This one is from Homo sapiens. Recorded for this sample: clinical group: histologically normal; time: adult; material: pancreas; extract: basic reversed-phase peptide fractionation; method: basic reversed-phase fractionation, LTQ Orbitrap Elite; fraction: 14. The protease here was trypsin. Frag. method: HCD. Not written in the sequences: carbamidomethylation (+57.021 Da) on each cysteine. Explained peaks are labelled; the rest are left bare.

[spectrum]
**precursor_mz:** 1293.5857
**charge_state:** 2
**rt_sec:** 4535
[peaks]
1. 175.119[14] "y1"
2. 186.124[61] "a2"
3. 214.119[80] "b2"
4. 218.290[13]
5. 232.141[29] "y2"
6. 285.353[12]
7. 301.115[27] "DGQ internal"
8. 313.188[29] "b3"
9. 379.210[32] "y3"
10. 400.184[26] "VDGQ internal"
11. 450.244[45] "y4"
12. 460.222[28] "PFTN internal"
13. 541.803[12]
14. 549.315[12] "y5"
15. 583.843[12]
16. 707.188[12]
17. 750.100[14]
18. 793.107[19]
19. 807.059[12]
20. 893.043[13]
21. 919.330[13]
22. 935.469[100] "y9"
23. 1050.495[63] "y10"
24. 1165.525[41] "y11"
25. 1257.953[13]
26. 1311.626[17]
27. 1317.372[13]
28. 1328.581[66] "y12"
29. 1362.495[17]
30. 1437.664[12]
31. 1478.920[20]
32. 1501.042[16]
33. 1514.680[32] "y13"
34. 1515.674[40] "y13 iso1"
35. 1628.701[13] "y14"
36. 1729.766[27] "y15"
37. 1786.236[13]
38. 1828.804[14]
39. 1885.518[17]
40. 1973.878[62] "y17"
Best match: NVVDGQPFTNWYDN[Deamidated]GSNQVAFGR - 99%
Modifications: deamidation on N14; Formula: C114H160N32O38; Precursor mass error: -0.1 ppm; Matched intensity: 74%; Neutral mass: 2585.157 Da